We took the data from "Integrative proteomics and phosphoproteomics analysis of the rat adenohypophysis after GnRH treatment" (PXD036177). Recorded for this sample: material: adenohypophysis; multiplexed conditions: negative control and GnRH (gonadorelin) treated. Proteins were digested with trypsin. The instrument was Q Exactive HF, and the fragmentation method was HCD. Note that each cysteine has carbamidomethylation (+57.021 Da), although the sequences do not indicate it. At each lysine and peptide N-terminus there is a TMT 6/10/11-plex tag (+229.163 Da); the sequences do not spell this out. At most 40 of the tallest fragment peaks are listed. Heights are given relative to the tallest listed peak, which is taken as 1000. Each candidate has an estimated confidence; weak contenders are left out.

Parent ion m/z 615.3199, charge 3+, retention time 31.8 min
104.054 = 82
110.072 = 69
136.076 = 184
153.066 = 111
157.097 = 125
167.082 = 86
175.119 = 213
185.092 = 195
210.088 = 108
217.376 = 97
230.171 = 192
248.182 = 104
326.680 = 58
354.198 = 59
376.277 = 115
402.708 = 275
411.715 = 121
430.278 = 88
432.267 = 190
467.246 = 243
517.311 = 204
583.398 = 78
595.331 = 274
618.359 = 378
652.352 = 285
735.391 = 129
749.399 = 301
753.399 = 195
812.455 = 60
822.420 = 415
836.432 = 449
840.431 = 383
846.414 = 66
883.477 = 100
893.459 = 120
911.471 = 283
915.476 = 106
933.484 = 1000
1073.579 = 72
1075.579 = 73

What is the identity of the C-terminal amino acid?
That is arginine (R).

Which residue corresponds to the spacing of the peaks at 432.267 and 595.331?
Gap: 163.064 | Match: tyrosine (Y) | Residue mass: 163.063

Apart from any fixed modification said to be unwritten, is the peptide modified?
No, none to report.

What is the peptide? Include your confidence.
TTYGTSAPSMTSAALR
Chance of being right: 99%

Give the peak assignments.
933.484 [y9]; 836.432 [y8]; 822.420 [b6-H2O]; 840.431 [b6]; 618.359 [y6]; 749.399 [y7]; 652.352 [b4]; 911.471 [b7]; 595.331 [b3]; 467.246 [y9++]; 175.119 [y1]; 517.311 [y5]; 185.092 [internal PS]; 753.399 [b5]; 230.171 [whole tag]; 432.267 [b2]; 136.076 [immonium Y]; 735.391 [b5-H2O]; 157.097 [internal PS-CO]; 893.459 [b7-H2O]; 915.476 [y9-H2O]; 883.477 [a7]; 430.278 [y4]; 167.082 [internal PS-H2O]; 104.054 [immonium M]

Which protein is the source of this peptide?
Aflatoxin B1 aldehyde reductase member 2 (Akr7a2, Q8CG45), residues 290 to 305.

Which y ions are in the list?
y1, y4, y5, y6, y7, y8 and y9.

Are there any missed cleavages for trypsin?
There are none.